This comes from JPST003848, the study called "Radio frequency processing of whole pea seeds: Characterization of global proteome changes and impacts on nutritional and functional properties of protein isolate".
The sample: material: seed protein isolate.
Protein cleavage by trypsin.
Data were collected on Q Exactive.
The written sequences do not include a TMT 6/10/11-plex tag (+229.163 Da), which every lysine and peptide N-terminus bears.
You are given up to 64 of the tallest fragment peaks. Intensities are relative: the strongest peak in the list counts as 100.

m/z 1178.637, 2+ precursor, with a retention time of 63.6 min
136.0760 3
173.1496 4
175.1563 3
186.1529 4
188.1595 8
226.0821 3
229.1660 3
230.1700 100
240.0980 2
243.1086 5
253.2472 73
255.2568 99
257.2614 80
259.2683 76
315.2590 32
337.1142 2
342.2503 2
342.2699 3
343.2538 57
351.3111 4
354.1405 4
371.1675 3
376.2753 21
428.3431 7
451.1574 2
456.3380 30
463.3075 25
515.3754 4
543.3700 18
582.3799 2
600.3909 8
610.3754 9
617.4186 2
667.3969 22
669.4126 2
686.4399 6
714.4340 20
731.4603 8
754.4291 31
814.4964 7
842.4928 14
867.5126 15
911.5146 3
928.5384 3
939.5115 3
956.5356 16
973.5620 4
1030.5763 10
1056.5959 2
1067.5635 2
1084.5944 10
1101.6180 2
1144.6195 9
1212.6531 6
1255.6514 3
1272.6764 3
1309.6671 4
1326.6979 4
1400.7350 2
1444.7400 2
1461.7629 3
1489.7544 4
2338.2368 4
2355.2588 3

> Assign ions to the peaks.
y1 +K (376.28), y2 +S (463.31), y3 +F (610.38), y4 +G (667.40), y5 +S (754.43), y6 +L (867.51), y7 +Y (1030.58), y8 +N (1144.62), y9 +Q (1272.68), y10 +Q (1400.74), b1 +L (343.25), b2 +L (456.34), b3 +S (543.37), b4 +G (600.39), b5 +N (714.43), b6 +Q (842.49), b7 +N (956.54), b8 +Q (1084.59), b9 +Q (1212.65), b10 +N (1326.70), b11 +Y (1489.75), y9-NH3 (1255.65), b4-H2O (582.38), b7-NH3 (939.51), b8-NH3 (1067.56), b10-NH3 (1309.67), a1 (315.26), a2 (428.34), a3 (515.38), a5 (686.44), a6 (814.50), a7 (928.54), a8 (1056.60), a11 (1461.76), NQ internal (243.11), QNQ internal (371.17), imm Y (136.08), intact tag (230.17)

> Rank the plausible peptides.
LLSGNQNQQNYLSGFSK
Reliability: near certain
Runners-up: nothing close

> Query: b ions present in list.
b1, b2, b3, b4, b5, b6, b7, b8, b9, b10 and b11.

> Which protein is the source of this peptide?
Vicilin (P13918, Pisum sativum), residues 163 to 179 (shared; other genes: 1).

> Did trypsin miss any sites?
No site was missed.